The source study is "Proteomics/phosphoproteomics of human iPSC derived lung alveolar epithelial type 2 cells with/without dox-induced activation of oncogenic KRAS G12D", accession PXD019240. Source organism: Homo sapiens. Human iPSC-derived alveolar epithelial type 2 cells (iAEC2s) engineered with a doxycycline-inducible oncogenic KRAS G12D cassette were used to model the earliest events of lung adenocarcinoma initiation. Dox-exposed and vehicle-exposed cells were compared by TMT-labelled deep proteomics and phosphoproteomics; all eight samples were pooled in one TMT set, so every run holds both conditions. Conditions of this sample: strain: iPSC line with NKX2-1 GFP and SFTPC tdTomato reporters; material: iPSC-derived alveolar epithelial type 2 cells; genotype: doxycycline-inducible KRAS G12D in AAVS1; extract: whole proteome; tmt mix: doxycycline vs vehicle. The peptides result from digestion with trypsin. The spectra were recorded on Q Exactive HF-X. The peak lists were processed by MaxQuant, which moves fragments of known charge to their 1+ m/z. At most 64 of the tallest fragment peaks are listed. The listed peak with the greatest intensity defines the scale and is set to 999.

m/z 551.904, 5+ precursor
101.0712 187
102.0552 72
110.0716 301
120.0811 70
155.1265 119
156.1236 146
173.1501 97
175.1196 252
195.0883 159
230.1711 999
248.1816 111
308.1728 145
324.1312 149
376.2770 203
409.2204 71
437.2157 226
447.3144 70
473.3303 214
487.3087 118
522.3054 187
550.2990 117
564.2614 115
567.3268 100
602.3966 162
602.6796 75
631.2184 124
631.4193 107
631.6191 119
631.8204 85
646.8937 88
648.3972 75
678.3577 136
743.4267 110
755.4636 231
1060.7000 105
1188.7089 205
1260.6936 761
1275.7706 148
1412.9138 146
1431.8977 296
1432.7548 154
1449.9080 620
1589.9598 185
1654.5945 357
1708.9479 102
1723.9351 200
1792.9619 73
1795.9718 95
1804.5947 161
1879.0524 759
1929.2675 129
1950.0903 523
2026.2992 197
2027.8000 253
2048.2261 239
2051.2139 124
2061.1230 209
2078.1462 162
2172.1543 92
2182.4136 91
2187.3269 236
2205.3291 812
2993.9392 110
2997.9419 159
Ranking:
* LGHELQQAGLK(tmt)TK(tmt)EAEQTC(cam)R (90%)
Chemical formula: C111[13C]8H201N33[15N]2O37S | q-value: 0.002 | Organism: Homo sapiens | Observed mass: 2754.484 Da | Order taken from the database: L1-H3, G9-L10, K11-E16, Q17-C19
Labelled peaks: 230.1711 [intact tag], 1879.0524 [y(12)+], 1950.0903 [y(13)+], 110.0716 [H immonium], 175.1196 [y(1)+], 437.2157 [b(4)+], 2061.1230 [y(14)-NH3+], 522.3054 [a(5)+], 101.0712 [Q immonium], 2078.1462 [y(14)+], 324.1312 [GHE internal], 308.1728 [b(3)+], 678.3577 [b(6)+], 550.2990 [b(5)+], 564.2614 [y(4)+], 1708.9479 [y(10)+], 102.0552 [E immonium], 409.2204 [a(4)+]